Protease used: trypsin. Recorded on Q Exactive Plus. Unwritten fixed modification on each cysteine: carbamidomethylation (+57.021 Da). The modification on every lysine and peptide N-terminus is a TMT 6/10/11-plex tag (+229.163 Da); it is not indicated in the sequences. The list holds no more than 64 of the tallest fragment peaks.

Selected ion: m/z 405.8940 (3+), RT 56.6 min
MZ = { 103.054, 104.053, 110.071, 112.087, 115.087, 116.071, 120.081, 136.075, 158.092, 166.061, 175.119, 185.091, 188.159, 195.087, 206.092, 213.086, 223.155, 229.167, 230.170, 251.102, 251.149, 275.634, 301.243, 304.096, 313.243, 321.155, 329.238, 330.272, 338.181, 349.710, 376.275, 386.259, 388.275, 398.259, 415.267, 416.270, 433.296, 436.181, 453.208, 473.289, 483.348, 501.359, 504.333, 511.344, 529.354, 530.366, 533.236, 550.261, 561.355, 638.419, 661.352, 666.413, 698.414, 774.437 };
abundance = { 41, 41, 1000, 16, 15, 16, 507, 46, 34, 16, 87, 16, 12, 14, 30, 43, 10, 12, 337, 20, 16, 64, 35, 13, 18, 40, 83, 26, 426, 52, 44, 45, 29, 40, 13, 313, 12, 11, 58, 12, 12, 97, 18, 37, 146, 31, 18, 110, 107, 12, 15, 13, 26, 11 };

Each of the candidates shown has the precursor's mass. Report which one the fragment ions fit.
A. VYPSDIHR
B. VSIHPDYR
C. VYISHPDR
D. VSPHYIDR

Answer: B (VSIHPDYR). Count of matched b and y ions: 2 for A, 9 for B, 2 for C and 3 for D.

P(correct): 0.99
Identified fragments: 175.119: y1, 338.181: y2, 453.208: y3, 550.261: y4, 275.634: y4^2, 329.238: b1, 416.270: b2, 529.354: b3, 666.413: b4, 158.092: y1-17, 321.155: y2-17, 436.181: y3-17, 533.236: y4-17, 398.259: b2-18, 511.344: b3-18, 301.243: a1, 388.275: a2, 501.359: a3, 638.419: a4, 185.091: int(PD-28), 213.086: int(PD), 223.155: int(IH-28), 251.149: int(IH), 110.071: imm H, 112.087: imm R-17, 136.075: imm Y, 230.170: whole tag